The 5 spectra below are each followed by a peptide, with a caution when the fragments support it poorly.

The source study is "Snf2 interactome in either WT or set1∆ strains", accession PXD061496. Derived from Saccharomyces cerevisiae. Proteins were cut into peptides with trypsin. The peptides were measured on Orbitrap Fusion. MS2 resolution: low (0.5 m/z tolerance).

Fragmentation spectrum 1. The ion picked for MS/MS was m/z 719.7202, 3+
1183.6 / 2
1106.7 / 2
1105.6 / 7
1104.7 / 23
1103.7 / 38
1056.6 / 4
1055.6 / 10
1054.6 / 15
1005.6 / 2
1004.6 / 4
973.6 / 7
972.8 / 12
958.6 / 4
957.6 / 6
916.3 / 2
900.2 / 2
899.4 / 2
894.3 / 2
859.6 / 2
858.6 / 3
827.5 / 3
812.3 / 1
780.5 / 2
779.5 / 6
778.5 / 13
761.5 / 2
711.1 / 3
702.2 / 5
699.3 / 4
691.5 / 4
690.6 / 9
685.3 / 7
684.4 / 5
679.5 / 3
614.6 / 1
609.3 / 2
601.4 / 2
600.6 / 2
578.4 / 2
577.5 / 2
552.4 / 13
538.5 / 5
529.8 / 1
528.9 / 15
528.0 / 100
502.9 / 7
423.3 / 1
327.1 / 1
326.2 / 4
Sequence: (cam)-TQQHILPEVPPVENFPVR 0.25; or TQQH(cam)ILPEVPPVENFPVR 0.15
Interpreted peaks under the best match:
1183.6 / 2 [?]
1106.7 / 2 [?]
1105.6 / 7 [?]
1104.7 / 23 [b9 iso1]
1103.7 / 38 [b9]
1056.6 / 4 [?]
1055.6 / 10 [y9 iso1]
1054.6 / 15 [y9]
1005.6 / 2 [b8 iso1]
1004.6 / 4 [b8]
973.6 / 7 [?]
972.8 / 12 [?]
958.6 / 4 [y8 iso1]
957.6 / 6 [y8]
916.3 / 2 [?]
900.2 / 2 [?]
899.4 / 2 [?]
894.3 / 2 [?]
859.6 / 2 [b7-NH3 iso1]
858.6 / 3 [b7-NH3]
827.5 / 3 [?]
812.3 / 1 [?]
780.5 / 2 [?]
779.5 / 6 [b6 iso1]
778.5 / 13 [b6]
761.5 / 2 [?]
711.1 / 3 [?]
702.2 / 5 [?]
699.3 / 4 [?]
691.5 / 4 [?]
690.6 / 9 [y12²⁺]
685.3 / 7 [?]
684.4 / 5 [?]
679.5 / 3 [?]
614.6 / 1 [?]
609.3 / 2 [?]
601.4 / 2 [?]
600.6 / 2 [?]
578.4 / 2 [?]
577.5 / 2 [y10²⁺]
552.4 / 13 [b9²⁺ or b4]
538.5 / 5 [?]
529.8 / 1 [?]
528.9 / 15 [?]
528.0 / 100 [y9²⁺]
502.9 / 7 [b8²⁺]
423.3 / 1 [?]
327.1 / 1 [?]
326.2 / 4 [?]

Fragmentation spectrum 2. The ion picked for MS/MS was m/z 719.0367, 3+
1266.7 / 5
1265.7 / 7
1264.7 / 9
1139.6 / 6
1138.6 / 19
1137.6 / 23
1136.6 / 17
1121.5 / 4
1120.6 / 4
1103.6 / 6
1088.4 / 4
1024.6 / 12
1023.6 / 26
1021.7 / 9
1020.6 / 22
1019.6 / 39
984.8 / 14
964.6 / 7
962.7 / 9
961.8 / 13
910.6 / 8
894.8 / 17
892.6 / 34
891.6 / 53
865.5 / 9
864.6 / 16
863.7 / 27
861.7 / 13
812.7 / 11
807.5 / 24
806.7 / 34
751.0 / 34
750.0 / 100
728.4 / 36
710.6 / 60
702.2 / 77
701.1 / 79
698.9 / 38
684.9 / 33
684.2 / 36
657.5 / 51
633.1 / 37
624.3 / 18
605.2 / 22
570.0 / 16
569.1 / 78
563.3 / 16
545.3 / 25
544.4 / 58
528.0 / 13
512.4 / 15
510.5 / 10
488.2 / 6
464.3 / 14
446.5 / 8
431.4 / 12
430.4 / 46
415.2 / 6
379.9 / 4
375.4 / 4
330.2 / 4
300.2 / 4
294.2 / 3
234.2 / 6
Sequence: H(cam)LGVVGEC(cam)NIQYALNPVSK 0.35; or (cam)-HLGVVGEC(cam)NIQYALNPVSK 0.25; or HLGVVGE(cam)C(cam)NIQYALNPVSK 0.10
Interpreted peaks under the best match:
1266.7 / 5 [?]
1265.7 / 7 [b11 iso1]
1264.7 / 9 [b11]
1139.6 / 6 [?]
1138.6 / 19 [?]
1137.6 / 23 [?]
1136.6 / 17 [b10]
1121.5 / 4 [?]
1120.6 / 4 [?]
1103.6 / 6 [?]
1088.4 / 4 [?]
1024.6 / 12 [b9 iso1]
1023.6 / 26 [b9]
1021.7 / 9 [?]
1020.6 / 22 [y9 iso1]
1019.6 / 39 [y9]
984.8 / 14 [?]
964.6 / 7 [?]
962.7 / 9 [?]
961.8 / 13 [b17²⁺]
910.6 / 8 [?]
894.8 / 17 [?]
892.6 / 34 [y8 iso1]
891.6 / 53 [y8]
865.5 / 9 [?]
864.6 / 16 [?]
863.7 / 27 [b15²⁺]
861.7 / 13 [?]
812.7 / 11 [?]
807.5 / 24 [?]
806.7 / 34 [b14²⁺]
751.0 / 34 [?]
750.0 / 100 [b13²⁺]
728.4 / 36 [y7]
710.6 / 60 [?]
702.2 / 77 [?]
701.1 / 79 [?]
698.9 / 38 [?]
684.9 / 33 [?]
684.2 / 36 [?]
657.5 / 51 [y6]
633.1 / 37 [b11²⁺]
624.3 / 18 [?]
605.2 / 22 [?]
570.0 / 16 [?]
569.1 / 78 [b10²⁺]
563.3 / 16 [b5]
545.3 / 25 [y5 iso1]
544.4 / 58 [y5]
528.0 / 13 [?]
512.4 / 15 [b9²⁺]
510.5 / 10 [y9²⁺]
488.2 / 6 [?]
464.3 / 14 [b4]
446.5 / 8 [?]
431.4 / 12 [y4 iso1]
430.4 / 46 [y4]
415.2 / 6 [?]
379.9 / 4 [?]
375.4 / 4 [b7²⁺]
330.2 / 4 [?]
300.2 / 4 [?]
294.2 / 3 [?]
234.2 / 6 [y2]

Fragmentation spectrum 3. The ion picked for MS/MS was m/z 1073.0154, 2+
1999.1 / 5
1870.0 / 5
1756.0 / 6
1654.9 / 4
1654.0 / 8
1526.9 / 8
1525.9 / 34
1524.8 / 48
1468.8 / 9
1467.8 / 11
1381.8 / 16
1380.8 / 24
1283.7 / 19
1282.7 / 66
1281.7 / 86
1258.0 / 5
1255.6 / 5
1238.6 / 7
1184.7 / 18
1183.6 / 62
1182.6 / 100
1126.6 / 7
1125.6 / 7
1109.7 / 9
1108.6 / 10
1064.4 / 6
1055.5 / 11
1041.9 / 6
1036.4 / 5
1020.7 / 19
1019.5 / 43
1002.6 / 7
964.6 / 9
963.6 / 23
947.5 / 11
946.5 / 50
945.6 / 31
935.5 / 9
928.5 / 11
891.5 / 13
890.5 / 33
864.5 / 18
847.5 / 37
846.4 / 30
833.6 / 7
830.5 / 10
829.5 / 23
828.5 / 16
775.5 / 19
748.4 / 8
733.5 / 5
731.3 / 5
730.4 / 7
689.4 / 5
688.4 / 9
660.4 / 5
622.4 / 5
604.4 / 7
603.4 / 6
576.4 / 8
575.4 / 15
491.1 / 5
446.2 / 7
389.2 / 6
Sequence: IYNTEGSVVYEDSLE(cam)LEK 0.65; or IYNTEGSVVYEDSLELE(cam)K 0.05
Interpreted peaks under the best match:
1999.1 / 5 [b17]
1870.0 / 5 [b16]
1756.0 / 6 [?]
1654.9 / 4 [y14 iso1]
1654.0 / 8 [y14]
1526.9 / 8 [?]
1525.9 / 34 [y13 iso1]
1524.8 / 48 [y13]
1468.8 / 9 [y12 iso1]
1467.8 / 11 [y12]
1381.8 / 16 [y11 iso1]
1380.8 / 24 [y11]
1283.7 / 19 [?]
1282.7 / 66 [y10 iso1]
1281.7 / 86 [y10]
1258.0 / 5 [?]
1255.6 / 5 [b11]
1238.6 / 7 [b11-NH3]
1184.7 / 18 [?]
1183.6 / 62 [y9 iso1]
1182.6 / 100 [y9]
1126.6 / 7 [b10]
1125.6 / 7 [?]
1109.7 / 9 [b10-H2O iso1]
1108.6 / 10 [b10-H2O]
1064.4 / 6 [?]
1055.5 / 11 [?]
1041.9 / 6 [?]
1036.4 / 5 [?]
1020.7 / 19 [y8 iso1]
1019.5 / 43 [y8]
1002.6 / 7 [y8-NH3]
964.6 / 9 [b9 iso1]
963.6 / 23 [b9]
947.5 / 11 [b9-NH3 iso1]
946.5 / 50 [b9-NH3]
945.6 / 31 [b9-H2O]
935.5 / 9 [?]
928.5 / 11 [?]
891.5 / 13 [y7 iso1]
890.5 / 33 [y7]
864.5 / 18 [b8]
847.5 / 37 [b8-NH3]
846.4 / 30 [b8-H2O]
833.6 / 7 [?]
830.5 / 10 [?]
829.5 / 23 [?]
828.5 / 16 [?]
775.5 / 19 [y6]
748.4 / 8 [b7-NH3]
733.5 / 5 [?]
731.3 / 5 [?]
730.4 / 7 [?]
689.4 / 5 [y5 iso1]
688.4 / 9 [y5]
660.4 / 5 [b6-H2O]
622.4 / 5 [?]
604.4 / 7 [b5-NH3]
603.4 / 6 [b5-H2O]
576.4 / 8 [y4 iso1]
575.4 / 15 [y4]
491.1 / 5 [?]
446.2 / 7 [?]
389.2 / 6 [y3]

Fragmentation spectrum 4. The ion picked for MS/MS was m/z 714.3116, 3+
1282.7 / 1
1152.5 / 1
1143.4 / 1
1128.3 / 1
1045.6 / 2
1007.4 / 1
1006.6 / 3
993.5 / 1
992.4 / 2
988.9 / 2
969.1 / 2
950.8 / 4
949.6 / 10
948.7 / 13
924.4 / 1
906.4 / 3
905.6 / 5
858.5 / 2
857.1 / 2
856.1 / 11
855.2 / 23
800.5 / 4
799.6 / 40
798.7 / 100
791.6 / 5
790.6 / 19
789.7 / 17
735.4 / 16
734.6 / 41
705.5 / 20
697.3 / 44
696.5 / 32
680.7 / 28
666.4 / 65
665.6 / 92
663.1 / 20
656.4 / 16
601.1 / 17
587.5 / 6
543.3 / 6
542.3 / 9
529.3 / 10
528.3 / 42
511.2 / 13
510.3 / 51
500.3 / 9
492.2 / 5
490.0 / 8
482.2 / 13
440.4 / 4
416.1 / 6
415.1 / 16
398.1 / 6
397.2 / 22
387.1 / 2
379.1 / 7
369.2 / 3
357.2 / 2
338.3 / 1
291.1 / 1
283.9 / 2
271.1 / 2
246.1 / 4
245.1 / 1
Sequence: EDSTIQDSN(deam)GDVKNM(ox)EDVK 0.75; or EDSTIQDSNGDVKN(deam)M(ox)EDVK 0.20
Interpreted peaks under the best match:
1282.7 / 1 [?]
1152.5 / 1 [?]
1143.4 / 1 [?]
1128.3 / 1 [?]
1045.6 / 2 [?]
1007.4 / 1 [?]
1006.6 / 3 [y18²⁺]
993.5 / 1 [?]
992.4 / 2 [?]
988.9 / 2 [?]
969.1 / 2 [?]
950.8 / 4 [?]
949.6 / 10 [?]
948.7 / 13 [b17²⁺ or y17²⁺]
924.4 / 1 [?]
906.4 / 3 [?]
905.6 / 5 [y16²⁺]
858.5 / 2 [b8-H2O]
857.1 / 2 [?]
856.1 / 11 [?]
855.2 / 23 [y15²⁺]
800.5 / 4 [?]
799.6 / 40 [?]
798.7 / 100 [y14²⁺]
791.6 / 5 [?]
790.6 / 19 [?]
789.7 / 17 [?]
735.4 / 16 [?]
734.6 / 41 [y13²⁺]
705.5 / 20 [?]
697.3 / 44 [?]
696.5 / 32 [?]
680.7 / 28 [?]
666.4 / 65 [?]
665.6 / 92 [?]
663.1 / 20 [?]
656.4 / 16 [?]
601.1 / 17 [?]
587.5 / 6 [?]
543.3 / 6 [?]
542.3 / 9 [?]
529.3 / 10 [b5-H2O iso1]
528.3 / 42 [b5-H2O]
511.2 / 13 [?]
510.3 / 51 [?]
500.3 / 9 [?]
492.2 / 5 [?]
490.0 / 8 [?]
482.2 / 13 [?]
440.4 / 4 [y7²⁺]
416.1 / 6 [b4-H2O iso1]
415.1 / 16 [b4-H2O]
398.1 / 6 [?]
397.2 / 22 [?]
387.1 / 2 [?]
379.1 / 7 [?]
369.2 / 3 [?]
357.2 / 2 [?]
338.3 / 1 [?]
291.1 / 1 [?]
283.9 / 2 [?]
271.1 / 2 [?]
246.1 / 4 [y2]
245.1 / 1 [b2]

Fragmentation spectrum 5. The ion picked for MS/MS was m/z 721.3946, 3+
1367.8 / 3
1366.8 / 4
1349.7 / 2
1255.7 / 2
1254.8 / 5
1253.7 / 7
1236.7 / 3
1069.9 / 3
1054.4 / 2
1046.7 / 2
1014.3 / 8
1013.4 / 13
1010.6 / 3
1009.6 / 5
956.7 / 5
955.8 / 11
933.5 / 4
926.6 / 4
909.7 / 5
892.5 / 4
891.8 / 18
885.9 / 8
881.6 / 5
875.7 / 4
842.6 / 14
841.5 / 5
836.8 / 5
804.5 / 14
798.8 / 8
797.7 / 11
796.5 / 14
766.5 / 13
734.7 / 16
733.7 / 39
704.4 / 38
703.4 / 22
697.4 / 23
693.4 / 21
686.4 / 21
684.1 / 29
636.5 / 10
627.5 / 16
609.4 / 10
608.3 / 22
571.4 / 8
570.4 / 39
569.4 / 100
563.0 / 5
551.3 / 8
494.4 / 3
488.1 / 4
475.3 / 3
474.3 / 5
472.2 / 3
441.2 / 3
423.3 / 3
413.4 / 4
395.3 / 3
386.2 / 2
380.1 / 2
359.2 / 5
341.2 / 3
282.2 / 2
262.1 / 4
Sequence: (cam)-QILQILDQDELVQPPLDK 0.70
Interpreted peaks:
1367.8 / 3 [b11 iso1]
1366.8 / 4 [b11]
1349.7 / 2 [b11-NH3]
1255.7 / 2 [?]
1254.8 / 5 [b10 iso1]
1253.7 / 7 [b10]
1236.7 / 3 [b10-NH3]
1069.9 / 3 [?]
1054.4 / 2 [?]
1046.7 / 2 [?]
1014.3 / 8 [?]
1013.4 / 13 [?]
1010.6 / 3 [b8 iso1]
1009.6 / 5 [b8]
956.7 / 5 [?]
955.8 / 11 [?]
933.5 / 4 [?]
926.6 / 4 [?]
909.7 / 5 [y8]
892.5 / 4 [y8-NH3]
891.8 / 18 [?]
885.9 / 8 [?]
881.6 / 5 [b7]
875.7 / 4 [?]
842.6 / 14 [?]
841.5 / 5 [?]
836.8 / 5 [?]
804.5 / 14 [?]
798.8 / 8 [?]
797.7 / 11 [?]
796.5 / 14 [y7]
766.5 / 13 [b6]
734.7 / 16 [?]
733.7 / 39 [b12²⁺]
704.4 / 38 [?]
703.4 / 22 [?]
697.4 / 23 [y6]
693.4 / 21 [?]
686.4 / 21 [?]
684.1 / 29 [b11²⁺]
636.5 / 10 [b5-NH3]
627.5 / 16 [b10²⁺]
609.4 / 10 [?]
608.3 / 22 [?]
571.4 / 8 [?]
570.4 / 39 [y5 iso1]
569.4 / 100 [y5]
563.0 / 5 [b9²⁺]
551.3 / 8 [y5-H2O]
494.4 / 3 [?]
488.1 / 4 [?]
475.3 / 3 [?]
474.3 / 5 [?]
472.2 / 3 [y4]
441.2 / 3 [?]
423.3 / 3 [?]
413.4 / 4 [?]
395.3 / 3 [b3-NH3]
386.2 / 2 [?]
380.1 / 2 [?]
359.2 / 5 [?]
341.2 / 3 [?]
282.2 / 2 [b2-NH3]
262.1 / 4 [y2]